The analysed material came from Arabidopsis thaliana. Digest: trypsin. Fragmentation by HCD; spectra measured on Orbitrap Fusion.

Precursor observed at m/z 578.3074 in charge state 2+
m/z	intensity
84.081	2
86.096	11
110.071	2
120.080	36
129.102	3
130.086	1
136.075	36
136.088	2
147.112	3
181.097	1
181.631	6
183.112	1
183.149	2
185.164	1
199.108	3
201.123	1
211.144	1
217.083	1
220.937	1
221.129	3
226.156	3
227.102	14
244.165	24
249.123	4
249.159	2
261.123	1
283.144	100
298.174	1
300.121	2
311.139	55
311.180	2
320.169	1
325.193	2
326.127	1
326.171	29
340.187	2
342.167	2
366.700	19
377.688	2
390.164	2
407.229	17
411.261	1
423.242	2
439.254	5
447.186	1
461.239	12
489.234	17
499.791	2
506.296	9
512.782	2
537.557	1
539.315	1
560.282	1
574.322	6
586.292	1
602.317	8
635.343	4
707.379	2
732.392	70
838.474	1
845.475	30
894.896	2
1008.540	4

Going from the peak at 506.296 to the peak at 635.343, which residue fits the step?
The residue matching the gap of 129.047 is glutamate (E), residue mass 129.043.

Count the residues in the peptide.
Length: 9 residues.

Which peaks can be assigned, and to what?
y1 at 147.11, y2 at 244.17, y3 at 407.23, y4 at 506.30, y5 at 635.34, y6 at 732.39, y6 2+ at 366.70, y7 at 845.48, y7 2+ at 423.24, y8 at 1008.54, b2 at 311.14, y1-H2O at 129.10, y1-NH3 at 130.09, y2-H2O at 226.16, a2 at 283.14, int(LP-CO) at 183.15, int(PE-CO) at 199.11, int(LP) at 211.14, int(PE) at 227.10, int(YP) at 261.12, int(PEV) at 326.17, int(LPE) at 340.19, int(LPEV) at 439.25, int(PEVY) at 489.23, immonium K-NH3 at 84.08, immonium L/I at 86.10, immonium F at 120.08, immonium Y at 136.08

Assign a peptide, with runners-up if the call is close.
FYLPEVYPK
Probability: 0.99